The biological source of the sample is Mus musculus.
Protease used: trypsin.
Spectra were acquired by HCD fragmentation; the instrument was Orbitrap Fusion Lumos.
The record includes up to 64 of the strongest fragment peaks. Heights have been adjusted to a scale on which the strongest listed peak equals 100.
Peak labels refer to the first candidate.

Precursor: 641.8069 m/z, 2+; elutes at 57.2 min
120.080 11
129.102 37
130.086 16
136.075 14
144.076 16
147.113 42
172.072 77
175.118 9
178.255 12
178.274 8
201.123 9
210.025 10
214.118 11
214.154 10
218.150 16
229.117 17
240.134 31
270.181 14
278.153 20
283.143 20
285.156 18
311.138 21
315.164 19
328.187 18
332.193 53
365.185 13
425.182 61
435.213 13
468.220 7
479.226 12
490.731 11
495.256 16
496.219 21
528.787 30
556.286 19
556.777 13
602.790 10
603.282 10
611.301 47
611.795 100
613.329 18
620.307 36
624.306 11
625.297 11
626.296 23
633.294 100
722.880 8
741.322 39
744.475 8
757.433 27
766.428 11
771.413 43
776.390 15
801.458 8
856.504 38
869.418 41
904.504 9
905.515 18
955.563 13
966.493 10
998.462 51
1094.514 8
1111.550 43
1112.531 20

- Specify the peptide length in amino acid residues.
  Peptide length = 10 residues.

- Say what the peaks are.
  y1 +K at 147.113 | y2 +M at 278.153 | y3 +S at 365.185 | y4 +N at 479.226 | y5 +F at 626.296 | y6 +D at 741.322 | y7 +K at 869.418 | y7++ at 435.213 | y8 +E at 998.462 | y9 +L at 1111.550 | b1 +[Carbamyl]-Q at 172.072 | b2 +L at 285.156 | y1-H2O at 129.102 | y1-NH3 at 130.086 | y8-H2O++ at 490.731 | y9-NH3 at 1094.514 | a1 at 144.076 | prec-NH3++ at 633.294 | imm F at 120.080

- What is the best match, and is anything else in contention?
  [Carbamyl]-QLEKDFNSMK
P(correct): 90%

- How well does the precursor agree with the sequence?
  The deviation from the calculated m/z of 641.8084 is -2.4 ppm.